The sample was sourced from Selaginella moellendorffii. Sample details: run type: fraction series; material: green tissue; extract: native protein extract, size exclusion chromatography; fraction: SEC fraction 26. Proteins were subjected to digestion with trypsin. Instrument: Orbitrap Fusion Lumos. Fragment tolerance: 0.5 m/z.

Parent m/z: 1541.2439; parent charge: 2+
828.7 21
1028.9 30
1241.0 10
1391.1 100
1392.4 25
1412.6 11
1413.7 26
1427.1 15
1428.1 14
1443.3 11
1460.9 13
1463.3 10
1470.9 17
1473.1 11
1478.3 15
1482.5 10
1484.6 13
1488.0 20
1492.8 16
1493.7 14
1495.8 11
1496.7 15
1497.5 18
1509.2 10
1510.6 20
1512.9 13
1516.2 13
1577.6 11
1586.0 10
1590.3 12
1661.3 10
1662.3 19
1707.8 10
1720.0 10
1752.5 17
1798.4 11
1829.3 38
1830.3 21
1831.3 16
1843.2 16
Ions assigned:
828.7	y9
1028.9	y11
1241.0	y13
1427.1	y15
1590.3	y16
1661.3	y17
1829.3	y19
1391.1	y28++
1492.8	b15
1428.1	y15 13C
1493.7	b15 13C
1830.3	y19 13C
Candidate: DSVPM(+15.99)SFGGTEEPAAYGEVISIGGLGPSVNK
Reliability: 90%
PTMs: oxidation on M5; Precursor mass error: +2.7 ppm; Intensity explained: 43%; Bond coverage: 8 of 30; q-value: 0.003; Source protein: L-dopachrome isomerase (SELMODRAFT_147673, D8QR97); Neutral mass: 3080.473 Da; Stretches of unproven order: D1-V3, P4-E12, P13-A14, G17-E18, V19-I20, S21-I22, G23-K31